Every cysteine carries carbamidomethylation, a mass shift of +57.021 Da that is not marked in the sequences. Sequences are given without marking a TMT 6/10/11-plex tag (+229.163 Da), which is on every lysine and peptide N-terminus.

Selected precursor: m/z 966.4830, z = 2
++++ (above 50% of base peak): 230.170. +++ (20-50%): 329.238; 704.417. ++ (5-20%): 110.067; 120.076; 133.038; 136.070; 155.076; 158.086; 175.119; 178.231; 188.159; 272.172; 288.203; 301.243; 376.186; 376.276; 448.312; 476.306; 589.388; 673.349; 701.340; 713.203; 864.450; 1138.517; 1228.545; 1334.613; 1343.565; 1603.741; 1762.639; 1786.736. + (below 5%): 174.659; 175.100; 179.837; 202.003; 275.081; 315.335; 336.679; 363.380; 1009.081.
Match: VFLDCCNYITELR (near certain, 99%)
Molecular formula: C82[13C]4H135N20[15N]O25S2
Error: +1.6 ppm
Share of listed intensity explained: 61%
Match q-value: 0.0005
Source protein: Complement C3 (C3, P01024)
Residues: 723-735
Ion assignments:
175.119 y1 +R
288.203 y2 +L
1228.545 y9
1343.565 y10 +D
329.238 b1 +V
476.306 b2 +F
589.388 b3 +L
704.417 b4 +D
864.450 b5 +C
1138.517 b7 +CN
301.243 a1
448.312 a2
376.186 int FLD
230.170 cleaved tag

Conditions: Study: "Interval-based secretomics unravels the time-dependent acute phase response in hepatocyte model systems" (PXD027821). The sample was sourced from Homo sapiens. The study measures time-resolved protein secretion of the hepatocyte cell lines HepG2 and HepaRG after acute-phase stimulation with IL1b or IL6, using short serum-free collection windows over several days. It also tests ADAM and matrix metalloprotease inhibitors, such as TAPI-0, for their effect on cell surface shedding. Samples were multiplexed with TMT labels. Experimental condition: material: secretome (cell culture supernatant). Protease for the digest: trypsin. Recorded on Q Exactive.